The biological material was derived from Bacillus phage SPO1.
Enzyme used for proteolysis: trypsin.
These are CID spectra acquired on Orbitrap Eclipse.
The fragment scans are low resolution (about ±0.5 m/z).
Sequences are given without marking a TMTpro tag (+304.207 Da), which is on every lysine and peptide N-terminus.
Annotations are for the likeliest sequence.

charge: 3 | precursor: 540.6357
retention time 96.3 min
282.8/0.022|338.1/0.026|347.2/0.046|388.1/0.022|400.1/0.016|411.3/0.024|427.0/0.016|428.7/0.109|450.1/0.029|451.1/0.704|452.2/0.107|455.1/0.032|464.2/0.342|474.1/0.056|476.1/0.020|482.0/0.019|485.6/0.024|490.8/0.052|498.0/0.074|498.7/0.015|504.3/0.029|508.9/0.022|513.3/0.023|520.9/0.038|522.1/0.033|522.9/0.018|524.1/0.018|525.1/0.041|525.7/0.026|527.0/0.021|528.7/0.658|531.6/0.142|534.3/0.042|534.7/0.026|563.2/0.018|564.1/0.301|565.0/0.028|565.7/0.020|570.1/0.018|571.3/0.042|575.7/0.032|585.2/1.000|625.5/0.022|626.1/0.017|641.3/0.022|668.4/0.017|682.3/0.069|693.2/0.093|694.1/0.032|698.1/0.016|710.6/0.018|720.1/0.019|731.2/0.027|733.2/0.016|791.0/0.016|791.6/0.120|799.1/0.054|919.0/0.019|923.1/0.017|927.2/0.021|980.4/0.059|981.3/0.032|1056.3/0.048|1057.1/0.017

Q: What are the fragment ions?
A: 585.2 = b8(2+) or y8(2+) | 451.1 = y1 | 528.7 = b7(2+) | 464.2 = b6(2+) | 564.1 = y2 | 428.7 = b5(2+) | 452.2 = y1 13C | 693.2 = y3 | 799.1 = b4 | 1056.3 = b7 | 694.1 = y3 13C | 565.0 = y2 13C | 411.3 = y5(2+) | 927.2 = b6 | 1057.1 = b7 13C

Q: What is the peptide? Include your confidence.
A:
1) FEAM[+15.9949]GAEIK, probability 0.98

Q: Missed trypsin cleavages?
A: Missed sites: 0.

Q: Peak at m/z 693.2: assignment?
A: m/z 693.2: y3, the last 3 residues (EIK), charge 1+.

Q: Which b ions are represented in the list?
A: b4, b5, b6 and b7.

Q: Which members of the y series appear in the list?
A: y1, y2, y3 and y5.